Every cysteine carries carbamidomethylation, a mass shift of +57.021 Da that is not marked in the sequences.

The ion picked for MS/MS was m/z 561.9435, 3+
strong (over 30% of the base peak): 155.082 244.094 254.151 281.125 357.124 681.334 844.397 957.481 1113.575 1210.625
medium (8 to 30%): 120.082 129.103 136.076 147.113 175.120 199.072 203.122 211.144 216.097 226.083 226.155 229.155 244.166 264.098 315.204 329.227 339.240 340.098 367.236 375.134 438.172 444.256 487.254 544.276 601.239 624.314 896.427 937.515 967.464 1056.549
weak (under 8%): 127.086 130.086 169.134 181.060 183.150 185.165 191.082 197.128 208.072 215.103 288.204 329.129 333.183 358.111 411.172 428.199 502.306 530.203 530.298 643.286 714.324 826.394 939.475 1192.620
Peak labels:
147.113  y1
244.166  y2
315.204  y3
487.254  y5
624.314  y6
681.334  y7
844.397  y8
957.481  y9
1056.549  y10
1113.575  y11
1210.625  y12
244.094  b2
375.134  b3
129.103  y1-H2O
130.086  y1-NH3
226.155  y2-H2O
826.394  y8-H2O
939.475  y9-H2O
1192.620  y12-H2O
226.083  b2-H2O
357.124  b3-H2O
358.111  b3-NH3
216.097  a2
127.086  int(PG-CO)
155.082  int(PG)
169.134  int(VP-CO)
197.128  int(VP)
254.151  int(VPG)
367.236  int(PGVI)
530.298  int(PGVIY)
136.076  imm. Y
Likeliest peptide: ENMVPGVIYGHGDAPK
ID confidence: 99%
Other possibilities: n/a
Modifications: none | Elemental formula: C74H114N20O23S | Precursor error: +0.0 ppm | Protein: Large ribosomal subunit protein bL25 (rplY, A0ABY3Z4S0) | Neutral mass: 1682.809 Da | Order not fixed by the main ion series: E1-N2, G12-D13

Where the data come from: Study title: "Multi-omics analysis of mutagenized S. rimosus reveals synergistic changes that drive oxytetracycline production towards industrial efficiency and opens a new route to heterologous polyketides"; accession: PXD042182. The biological material was derived from Streptomyces rimosus subsp. rimosus. Sample details: material: cells. Enzyme: trypsin. Instrument | Q Exactive HF. Fragment peaks have been charge-reduced to 1+ wherever their charge could be determined.